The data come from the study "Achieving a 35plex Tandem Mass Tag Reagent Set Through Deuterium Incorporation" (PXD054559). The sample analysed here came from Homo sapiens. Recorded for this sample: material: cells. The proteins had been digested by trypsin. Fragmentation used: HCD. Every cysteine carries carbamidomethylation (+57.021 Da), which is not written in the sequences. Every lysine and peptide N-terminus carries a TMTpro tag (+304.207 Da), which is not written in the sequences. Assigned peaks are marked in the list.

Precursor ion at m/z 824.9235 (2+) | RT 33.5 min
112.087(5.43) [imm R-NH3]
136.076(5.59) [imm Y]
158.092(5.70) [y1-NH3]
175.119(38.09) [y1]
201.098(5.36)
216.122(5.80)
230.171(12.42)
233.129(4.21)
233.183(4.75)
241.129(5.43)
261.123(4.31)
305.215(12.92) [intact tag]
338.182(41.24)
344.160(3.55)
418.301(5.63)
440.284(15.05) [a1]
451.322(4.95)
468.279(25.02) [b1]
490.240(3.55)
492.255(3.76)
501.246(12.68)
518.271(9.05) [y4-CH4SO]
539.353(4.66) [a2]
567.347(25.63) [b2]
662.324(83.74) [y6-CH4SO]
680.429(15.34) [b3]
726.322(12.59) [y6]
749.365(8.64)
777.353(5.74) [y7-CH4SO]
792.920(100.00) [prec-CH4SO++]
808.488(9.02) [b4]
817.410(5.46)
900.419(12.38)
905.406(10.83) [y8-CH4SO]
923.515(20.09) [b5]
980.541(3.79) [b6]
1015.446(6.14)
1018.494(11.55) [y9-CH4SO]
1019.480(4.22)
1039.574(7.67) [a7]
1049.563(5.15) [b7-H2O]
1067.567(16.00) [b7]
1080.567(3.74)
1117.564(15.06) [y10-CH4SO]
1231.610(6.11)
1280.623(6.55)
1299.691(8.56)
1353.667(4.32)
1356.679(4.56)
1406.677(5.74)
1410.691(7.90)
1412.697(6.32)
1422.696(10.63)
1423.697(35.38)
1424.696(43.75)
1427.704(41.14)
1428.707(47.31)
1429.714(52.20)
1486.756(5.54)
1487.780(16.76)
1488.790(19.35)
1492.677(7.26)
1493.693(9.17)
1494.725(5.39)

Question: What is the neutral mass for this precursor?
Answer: Subtract 1.00728 from the m/z and multiply the result by 2: 1647.832 Da.

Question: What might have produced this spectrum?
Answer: YVLQDGSPYM(+15.99)R (confidence 0.99)